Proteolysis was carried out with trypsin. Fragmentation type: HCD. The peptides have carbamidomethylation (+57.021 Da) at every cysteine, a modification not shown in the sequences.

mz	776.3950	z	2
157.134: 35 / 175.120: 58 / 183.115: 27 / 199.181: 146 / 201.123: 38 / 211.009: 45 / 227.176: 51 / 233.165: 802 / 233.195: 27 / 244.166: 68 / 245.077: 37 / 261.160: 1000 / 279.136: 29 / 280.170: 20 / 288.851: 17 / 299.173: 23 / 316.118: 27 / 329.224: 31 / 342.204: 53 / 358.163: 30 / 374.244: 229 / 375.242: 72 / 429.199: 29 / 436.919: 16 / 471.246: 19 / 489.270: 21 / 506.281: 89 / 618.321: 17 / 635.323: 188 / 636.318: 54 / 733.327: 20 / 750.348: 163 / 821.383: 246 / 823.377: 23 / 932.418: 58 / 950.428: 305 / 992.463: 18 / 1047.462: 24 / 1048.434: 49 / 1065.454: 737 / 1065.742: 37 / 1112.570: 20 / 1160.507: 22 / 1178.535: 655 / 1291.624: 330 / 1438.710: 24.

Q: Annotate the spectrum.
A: 175.12 y1+ | 375.24 y3+ | 506.28 y4+ | 635.32 y5+ | 750.35 y6+ | 821.38 y7+ | 950.43 y8+ | 1065.45 y9+ | 1178.54 y10+ | 1291.62 y11+ | 1438.71 y12+ | 261.16 b2+ | 374.24 b3+ | 733.33 y6-NH3+ | 932.42 y8-H2O+ | 1048.43 y9-NH3+ | 233.17 a2+ | 183.12 int LS-H2O | 199.18 int IL-CO | 201.12 int LS | 227.18 int IL | 245.08 int DE | 342.20 int ILD | 358.16 int LDE | 429.20 int LDEA | 471.25 int ILDE | 489.27 int FILD

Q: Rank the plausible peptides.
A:
  LFILDEADEMLSR, 0.99

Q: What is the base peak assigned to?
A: At m/z 261.160: b2+, corresponding to the first 2 residues (LF), charge 1+.

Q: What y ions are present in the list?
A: y1, y3, y4, y5, y6, y7, y8, y9, y10, y11 and y12.

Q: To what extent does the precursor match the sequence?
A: Calc. m/z 776.3898, error +6.7 ppm.